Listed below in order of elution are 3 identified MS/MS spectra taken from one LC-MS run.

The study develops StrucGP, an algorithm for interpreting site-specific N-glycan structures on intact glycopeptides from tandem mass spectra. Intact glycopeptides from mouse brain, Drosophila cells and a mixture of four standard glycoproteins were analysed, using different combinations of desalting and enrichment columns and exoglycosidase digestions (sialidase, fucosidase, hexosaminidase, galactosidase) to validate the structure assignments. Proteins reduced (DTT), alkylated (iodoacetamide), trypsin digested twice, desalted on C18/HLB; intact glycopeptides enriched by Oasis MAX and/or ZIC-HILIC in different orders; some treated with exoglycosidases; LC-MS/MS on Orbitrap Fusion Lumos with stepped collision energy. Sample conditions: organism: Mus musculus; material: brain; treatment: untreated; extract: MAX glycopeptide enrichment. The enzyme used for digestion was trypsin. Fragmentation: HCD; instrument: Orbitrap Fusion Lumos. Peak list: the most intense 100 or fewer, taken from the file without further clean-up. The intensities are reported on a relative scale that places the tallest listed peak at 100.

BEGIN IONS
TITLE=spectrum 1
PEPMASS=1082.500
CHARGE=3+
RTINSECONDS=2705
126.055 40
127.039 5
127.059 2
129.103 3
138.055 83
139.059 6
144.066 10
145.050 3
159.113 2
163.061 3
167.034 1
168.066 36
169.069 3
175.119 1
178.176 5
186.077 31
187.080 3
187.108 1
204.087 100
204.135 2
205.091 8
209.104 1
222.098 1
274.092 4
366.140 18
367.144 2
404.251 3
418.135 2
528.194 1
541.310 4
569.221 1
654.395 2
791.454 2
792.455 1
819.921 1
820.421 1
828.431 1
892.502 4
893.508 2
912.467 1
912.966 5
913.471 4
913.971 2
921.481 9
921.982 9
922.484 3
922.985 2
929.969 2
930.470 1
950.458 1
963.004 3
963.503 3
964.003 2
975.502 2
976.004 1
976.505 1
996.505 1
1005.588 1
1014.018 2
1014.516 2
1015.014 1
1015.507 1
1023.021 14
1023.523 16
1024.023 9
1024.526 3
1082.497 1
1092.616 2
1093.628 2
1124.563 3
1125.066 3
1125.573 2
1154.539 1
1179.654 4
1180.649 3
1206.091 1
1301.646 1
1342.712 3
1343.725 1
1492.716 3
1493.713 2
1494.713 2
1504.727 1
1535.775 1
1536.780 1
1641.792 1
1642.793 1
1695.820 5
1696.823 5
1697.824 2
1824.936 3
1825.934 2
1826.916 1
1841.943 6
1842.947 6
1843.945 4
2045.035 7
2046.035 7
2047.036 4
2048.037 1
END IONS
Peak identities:
204.14 y2 +GK
159.11 y3^2 +I
404.25 y4 +S
541.31 y5 +H
654.40 y6 +L
791.45 y7 +H
892.50 y8 +T
1005.59 y9 +I
1092.62 y10 +S
1179.65 y11 +S
1342.71 y12 +Y
828.43 y15^2 +AQN
187.11 b2 +SV
950.46 b9
1301.65 b12 +THL
819.92 b15^2 +HSI
129.10 y1-18
138.06 HexNAc fragment
144.07 HexNAc fragment
168.07 HexNAc-2H2O
186.08 HexNAc-H2O
204.09 HexNAc
366.14 HexHexNAc
528.19 Hex2HexNAc
921.48 Y0^2
1023.02 Y1^2
1124.56 Y2^2
1841.94 Y0
2045.04 Y1
1082.50 p^3
139.06 HexNAc fragment M+1
169.07 HexNAc-2H2O M+1
187.08 HexNAc-H2O M+1
205.09 HexNAc M+1
367.14 HexHexNAc M+1
792.46 y7 M+1
820.42 b15^2 M+1
893.51 y8 M+1
921.98 Y0^2 M+1
922.48 Y0^2 M+2
922.99 Y0^2 M+3
1023.52 Y1^2 M+1
1024.02 Y1^2 M+2
1024.53 Y1^2 M+3
1093.63 y10 M+1
1125.07 Y2^2 M+1
1125.57 Y2^2 M+2
1180.65 y11 M+1
1343.73 y12 M+1
1842.95 Y0 M+1
1843.95 Y0 M+2
2046.04 Y1 M+1
2047.04 Y1 M+2
2048.04 Y1 M+3
Top candidate: SVAQNYSSITHLHSIGK, glycosylated (about 1404 Da of glycan, composition uncertain) (0.90)

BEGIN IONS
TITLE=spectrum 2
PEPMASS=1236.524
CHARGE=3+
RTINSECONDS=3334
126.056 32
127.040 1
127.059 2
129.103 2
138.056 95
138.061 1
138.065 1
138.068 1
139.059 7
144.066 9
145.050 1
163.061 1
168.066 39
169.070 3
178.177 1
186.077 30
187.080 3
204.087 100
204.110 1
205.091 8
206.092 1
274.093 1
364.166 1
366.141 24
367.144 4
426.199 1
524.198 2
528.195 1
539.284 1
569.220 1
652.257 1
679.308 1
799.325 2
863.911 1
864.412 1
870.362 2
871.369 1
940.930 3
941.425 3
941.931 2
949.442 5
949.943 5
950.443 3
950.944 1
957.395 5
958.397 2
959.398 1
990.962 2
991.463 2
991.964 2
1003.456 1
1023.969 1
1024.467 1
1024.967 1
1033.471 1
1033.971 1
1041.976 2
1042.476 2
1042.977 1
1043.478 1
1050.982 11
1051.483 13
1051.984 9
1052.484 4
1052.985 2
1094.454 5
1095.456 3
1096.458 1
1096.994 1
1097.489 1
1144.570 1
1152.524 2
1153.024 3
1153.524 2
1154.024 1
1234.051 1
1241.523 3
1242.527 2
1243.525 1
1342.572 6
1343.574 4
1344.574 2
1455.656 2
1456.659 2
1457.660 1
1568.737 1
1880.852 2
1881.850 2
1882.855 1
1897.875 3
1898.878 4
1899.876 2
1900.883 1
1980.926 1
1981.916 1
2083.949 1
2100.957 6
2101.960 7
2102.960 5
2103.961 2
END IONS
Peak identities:
364.17 y3 +C[Carbamidomethyl]GK
524.20 y4 +C[Carbamidomethyl]
652.26 y5 +Q
799.33 y6 +F
870.36 y7 +A
957.40 y8 +S
1094.45 y9 +H
1241.52 y10 +F
1342.57 y11 +T
1455.66 y12 +I
129.10 y1-18
426.20 b5-17
539.28 b6-17
138.06 HexNAc fragment
144.07 HexNAc fragment
168.07 HexNAc-2H2O
186.08 HexNAc-H2O
204.09 HexNAc
366.14 HexHexNAc
528.20 Hex2HexNAc
949.44 Y0^2
1050.98 Y1^2
1152.52 Y2^2
1897.88 Y0
2100.96 Y1
169.07 HexNAc-2H2O M+1
187.08 HexNAc-H2O M+1
205.09 HexNAc M+1
206.09 HexNAc M+2
367.14 HexHexNAc M+1
871.37 y7 M+1
949.94 Y0^2 M+1
950.44 Y0^2 M+2
950.94 Y0^2 M+3
958.40 y8 M+1
959.40 y8 M+2
1051.48 Y1^2 M+1
1051.98 Y1^2 M+2
1052.48 Y1^2 M+3
1095.46 y9 M+1
1096.46 y9 M+2
1153.02 Y2^2 M+1
1153.52 Y2^2 M+2
1154.02 Y2^2 M+3
1242.53 y10 M+1
1243.53 y10 M+2
1343.57 y11 M+1
1344.57 y11 M+2
1456.66 y12 M+1
1457.66 y12 M+2
1898.88 Y0 M+1
1899.88 Y0 M+2
1900.88 Y0 M+3
2101.96 Y1 M+1
2102.96 Y1 M+2
2103.96 Y1 M+3
Top candidate: GNGTLITFHSAFQC[Carbamidomethyl]C[Carbamidomethyl]GK with an N-glycan of about 1810 Da, composition not settled (0.90)

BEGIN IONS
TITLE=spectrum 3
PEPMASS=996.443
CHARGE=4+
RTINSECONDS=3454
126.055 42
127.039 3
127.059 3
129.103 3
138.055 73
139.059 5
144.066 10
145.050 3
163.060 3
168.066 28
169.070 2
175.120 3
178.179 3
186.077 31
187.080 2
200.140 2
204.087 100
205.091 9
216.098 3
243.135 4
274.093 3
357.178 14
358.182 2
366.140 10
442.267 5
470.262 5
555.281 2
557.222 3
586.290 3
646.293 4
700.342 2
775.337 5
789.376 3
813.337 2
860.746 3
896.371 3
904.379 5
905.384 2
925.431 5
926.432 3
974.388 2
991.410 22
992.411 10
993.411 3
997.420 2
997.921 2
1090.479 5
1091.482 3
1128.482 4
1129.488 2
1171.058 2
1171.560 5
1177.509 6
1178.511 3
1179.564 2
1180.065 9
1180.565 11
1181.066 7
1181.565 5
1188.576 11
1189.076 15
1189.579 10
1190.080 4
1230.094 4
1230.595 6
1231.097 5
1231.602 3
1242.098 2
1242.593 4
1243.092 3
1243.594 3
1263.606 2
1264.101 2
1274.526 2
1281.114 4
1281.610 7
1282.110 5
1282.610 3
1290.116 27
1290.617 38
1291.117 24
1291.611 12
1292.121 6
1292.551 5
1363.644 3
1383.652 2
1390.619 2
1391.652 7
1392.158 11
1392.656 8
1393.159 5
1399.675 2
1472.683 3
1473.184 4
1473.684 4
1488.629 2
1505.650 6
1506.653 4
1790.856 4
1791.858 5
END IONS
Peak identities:
586.29 y5
555.28 b4
925.43 b8
1171.56 b10 +FV
1399.68 b12 +VE
700.34 b12^2
1790.86 b15 +YID
129.10 y1-18
138.06 HexNAc fragment
144.07 HexNAc fragment
168.07 HexNAc-2H2O
186.08 HexNAc-H2O
204.09 HexNAc
366.14 HexHexNAc
1290.12 Y1^2
1391.65 Y2^2
1472.68 Y3^2
139.06 HexNAc fragment M+1
169.07 HexNAc-2H2O M+1
187.08 HexNAc-H2O M+1
205.09 HexNAc M+1
926.43 b8 M+1
1290.62 Y1^2 M+1
1291.12 Y1^2 M+2
1291.61 Y1^2 M+3
1392.16 Y2^2 M+1
1392.66 Y2^2 M+2
1393.16 Y2^2 M+3
1473.18 Y3^2 M+1
1473.68 Y3^2 M+2
1791.86 b15 M+1
Top candidate: HNFRPGTDFVVEYIDSN[Glycan:HexNAc4Hex4Fuc1]HTK (0.90)
Molecular formula: C168H256N34O77; Cleavages seen: 5 of 19; Source protein: Neurofascin (Nfasc, Q810U3); Organism: Mus musculus